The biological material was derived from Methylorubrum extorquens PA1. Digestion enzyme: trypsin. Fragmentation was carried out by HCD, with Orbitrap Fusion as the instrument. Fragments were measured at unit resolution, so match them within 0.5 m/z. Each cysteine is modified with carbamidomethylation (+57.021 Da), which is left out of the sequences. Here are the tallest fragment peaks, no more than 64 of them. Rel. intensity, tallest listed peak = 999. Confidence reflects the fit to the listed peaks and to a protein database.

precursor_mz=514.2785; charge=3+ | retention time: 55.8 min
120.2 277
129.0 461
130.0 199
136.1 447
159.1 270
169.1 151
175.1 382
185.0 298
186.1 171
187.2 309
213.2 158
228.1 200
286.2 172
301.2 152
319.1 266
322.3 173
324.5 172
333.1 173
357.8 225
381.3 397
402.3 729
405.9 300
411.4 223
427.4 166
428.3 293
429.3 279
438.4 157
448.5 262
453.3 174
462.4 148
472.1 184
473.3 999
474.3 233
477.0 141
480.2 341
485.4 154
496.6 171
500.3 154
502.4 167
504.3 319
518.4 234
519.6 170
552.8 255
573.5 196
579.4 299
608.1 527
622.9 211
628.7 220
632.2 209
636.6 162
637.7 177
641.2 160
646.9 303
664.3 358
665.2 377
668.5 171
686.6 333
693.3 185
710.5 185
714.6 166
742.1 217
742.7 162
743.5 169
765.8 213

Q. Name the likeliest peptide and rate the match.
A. LGGHDVYLNVAGGLR
Conf.: 99%

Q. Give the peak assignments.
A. Y immonium (136.1), y1 (175.1), b3 (228.1), y4 (402.3), b8++ (428.3), y5 (473.3), y5 isotope (474.3), b5 (480.2), b9++ (485.4), b6 (579.4), y14++ (714.6)

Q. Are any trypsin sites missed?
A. There are none.

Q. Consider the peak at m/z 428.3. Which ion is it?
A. At m/z 428.3 the ion is b8++, which denotes the first 8 residues (LGGHDVYL), charge 2+.

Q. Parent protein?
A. DNA repair protein RadA (radA, A0AAX3WEV8), residues 352 to 366.

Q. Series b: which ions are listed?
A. b3, b5, b6, b8 and b9.